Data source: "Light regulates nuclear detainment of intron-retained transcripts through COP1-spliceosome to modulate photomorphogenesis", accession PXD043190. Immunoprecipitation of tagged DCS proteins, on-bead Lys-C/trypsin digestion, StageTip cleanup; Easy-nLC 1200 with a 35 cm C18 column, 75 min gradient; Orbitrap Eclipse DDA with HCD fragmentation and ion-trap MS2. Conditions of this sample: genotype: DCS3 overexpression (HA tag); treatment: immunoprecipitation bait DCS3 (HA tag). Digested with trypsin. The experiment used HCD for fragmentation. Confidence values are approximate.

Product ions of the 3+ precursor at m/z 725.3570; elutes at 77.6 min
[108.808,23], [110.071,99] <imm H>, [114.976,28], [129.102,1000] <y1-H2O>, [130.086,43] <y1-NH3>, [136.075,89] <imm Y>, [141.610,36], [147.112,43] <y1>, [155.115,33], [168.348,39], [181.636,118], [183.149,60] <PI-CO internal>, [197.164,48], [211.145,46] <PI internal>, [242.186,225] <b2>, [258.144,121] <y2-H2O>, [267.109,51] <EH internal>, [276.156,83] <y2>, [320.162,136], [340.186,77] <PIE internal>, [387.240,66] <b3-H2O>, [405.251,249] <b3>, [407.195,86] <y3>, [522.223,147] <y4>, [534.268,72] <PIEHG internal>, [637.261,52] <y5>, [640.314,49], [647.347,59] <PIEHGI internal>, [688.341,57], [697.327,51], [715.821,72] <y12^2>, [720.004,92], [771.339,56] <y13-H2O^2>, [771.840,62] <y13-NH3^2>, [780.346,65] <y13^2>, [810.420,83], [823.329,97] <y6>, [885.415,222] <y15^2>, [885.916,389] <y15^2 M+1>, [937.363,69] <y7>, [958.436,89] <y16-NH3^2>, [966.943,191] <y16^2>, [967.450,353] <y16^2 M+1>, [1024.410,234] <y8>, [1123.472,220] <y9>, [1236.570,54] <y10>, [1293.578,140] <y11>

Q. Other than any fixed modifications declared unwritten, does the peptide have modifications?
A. No modification to report.

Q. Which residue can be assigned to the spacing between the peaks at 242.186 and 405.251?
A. The interval measures 163.065 and matches tyrosine (Y), residue mass 163.063.

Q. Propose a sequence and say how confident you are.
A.
* LKYPIEHGIVSNWDDMEK	99%

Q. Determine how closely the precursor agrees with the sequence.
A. The m/z calculates to 725.3577, so the error is -1.0 ppm.

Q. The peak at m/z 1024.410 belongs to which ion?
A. The peak at m/z 1024.410 is assigned to y8, which represents the last 8 residues (SNWDDMEK), charge 1+.

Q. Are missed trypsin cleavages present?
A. The count is 1, after K2.

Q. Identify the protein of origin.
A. Actin-7 (ACT7, P53492), residues 69 to 86; it is shared, with other genes numbering 1.